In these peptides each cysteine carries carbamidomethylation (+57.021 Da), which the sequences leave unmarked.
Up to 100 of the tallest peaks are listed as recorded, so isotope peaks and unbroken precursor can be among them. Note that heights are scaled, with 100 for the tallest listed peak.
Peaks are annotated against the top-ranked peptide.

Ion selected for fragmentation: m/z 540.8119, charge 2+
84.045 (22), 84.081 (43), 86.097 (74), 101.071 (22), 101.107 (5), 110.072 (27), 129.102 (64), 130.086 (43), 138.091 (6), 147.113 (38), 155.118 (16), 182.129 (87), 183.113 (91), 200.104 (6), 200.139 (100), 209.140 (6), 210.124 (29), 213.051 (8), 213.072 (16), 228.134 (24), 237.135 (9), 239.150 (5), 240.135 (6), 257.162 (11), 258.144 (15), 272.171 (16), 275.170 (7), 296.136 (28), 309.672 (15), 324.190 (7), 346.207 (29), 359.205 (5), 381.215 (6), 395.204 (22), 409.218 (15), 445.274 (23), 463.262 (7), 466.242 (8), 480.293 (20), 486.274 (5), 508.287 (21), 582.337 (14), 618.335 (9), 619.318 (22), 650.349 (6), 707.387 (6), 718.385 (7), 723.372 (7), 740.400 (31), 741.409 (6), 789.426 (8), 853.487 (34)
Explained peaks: imm(Q-NH3) (84.045); imm(K-NH3) (84.081); imm(L/I) (86.097); a1 (101.071); imm(K) (101.107); imm(H) (110.072); y1-H2O (129.102); y1-NH3 (130.086); y1 (147.113); internal AQ (200.104); a2 (200.139); internal HV-CO (209.140); b2-H2O (210.124); b2 (228.134); internal HV (237.135); y2-H2O (257.162); y2-NH3 (258.144); y2 (275.170); internal GTH (296.136); b6-H2O²⁺ (309.672); b3-NH3 (324.190); y3 (346.207); b7-H2O²⁺ (359.205); b4-NH3 (381.215); internal GTHV (395.204); internal LGTH (409.218); y4 (445.274); y5 (582.337); b6-H2O (618.335); b6-NH3 (619.318); b7-NH3 (718.385); y7-NH3 (723.372); y7 (740.400); y7+i (741.409); b8-NH3 (789.426); y8 (853.487)
Possible identities:
* QVLGTHVAQK (prob. 99%)
PTMs: none
Precursor mass error: +0.5 ppm
Bonds covered: 7 of 9
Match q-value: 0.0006
Precursor neutral mass: 1079.609 Da
Residues the ladder does not order: Q1-V2, G4-T5

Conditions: The sample is from Hyphomicrobium sp. MC8b. The protease here was trypsin. The instrument in this experiment was Q Exactive HF.